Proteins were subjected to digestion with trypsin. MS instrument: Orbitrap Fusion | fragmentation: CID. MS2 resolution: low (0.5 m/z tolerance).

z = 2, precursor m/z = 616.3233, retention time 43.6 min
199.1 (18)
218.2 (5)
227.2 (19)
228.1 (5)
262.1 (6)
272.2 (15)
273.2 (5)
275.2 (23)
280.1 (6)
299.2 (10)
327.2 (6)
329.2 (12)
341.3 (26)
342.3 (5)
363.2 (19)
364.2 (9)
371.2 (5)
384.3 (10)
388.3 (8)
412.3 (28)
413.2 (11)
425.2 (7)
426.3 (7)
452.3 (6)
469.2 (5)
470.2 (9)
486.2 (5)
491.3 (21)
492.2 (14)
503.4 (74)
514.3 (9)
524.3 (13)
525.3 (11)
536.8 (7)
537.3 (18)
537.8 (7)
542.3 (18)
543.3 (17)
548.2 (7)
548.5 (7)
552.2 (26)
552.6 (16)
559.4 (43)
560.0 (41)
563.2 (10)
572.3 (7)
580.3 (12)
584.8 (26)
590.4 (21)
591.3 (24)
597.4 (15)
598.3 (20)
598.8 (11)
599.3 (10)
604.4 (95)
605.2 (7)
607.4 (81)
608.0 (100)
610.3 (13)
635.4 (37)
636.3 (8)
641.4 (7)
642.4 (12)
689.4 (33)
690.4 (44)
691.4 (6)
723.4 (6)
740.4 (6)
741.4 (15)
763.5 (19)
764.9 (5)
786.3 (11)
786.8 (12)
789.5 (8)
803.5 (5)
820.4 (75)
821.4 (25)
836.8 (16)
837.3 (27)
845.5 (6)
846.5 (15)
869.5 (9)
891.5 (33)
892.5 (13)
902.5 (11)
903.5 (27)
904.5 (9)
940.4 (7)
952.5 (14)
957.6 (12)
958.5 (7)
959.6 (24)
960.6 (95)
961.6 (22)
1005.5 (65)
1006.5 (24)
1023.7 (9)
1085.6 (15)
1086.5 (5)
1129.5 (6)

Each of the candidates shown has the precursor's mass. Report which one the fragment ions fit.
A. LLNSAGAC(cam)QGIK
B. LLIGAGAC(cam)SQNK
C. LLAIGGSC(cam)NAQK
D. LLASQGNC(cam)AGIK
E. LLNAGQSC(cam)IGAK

E, sequence LLNAGQSC(cam)IGAK.

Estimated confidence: confident, 99%
Ion assignments:
| m/z | ion |
|---|---|
| 218.2 | y(2) |
| 275.2 | y(3) |
| 388.3 | y(4) |
| 548.2 | y(5) |
| 635.4 | y(6) |
| 763.5 | y(7) |
| 820.4 | y(8) |
| 891.5 | y(9) |
| 1005.5 | y(10) |
| 503.4 | y(10)++ |
| 560.0 | y(11)++ |
| 227.2 | b(2) |
| 341.3 | b(3) |
| 412.3 | b(4) |
| 469.2 | b(5) |
| 597.4 | b(6) |
| 957.6 | b(9) |
| 1085.6 | b(11) |
| 371.2 | y(4)-NH3 |
| 803.5 | y(8)-NH3 |
| 452.3 | b(5)-NH3 |
| 580.3 | b(6)-NH3 |
| 940.4 | b(9)-NH3 |
| 199.1 | a(2) |
| 384.3 | a(4) |
| 607.4 | precursor-H2O++ |
| 636.3 | y(6) 13C |
| 821.4 | y(8) 13C |
| 892.5 | y(9) 13C |
| 958.5 | b(9) 13C |
| 1006.5 | y(10) 13C |
| 1086.5 | b(11) 13C |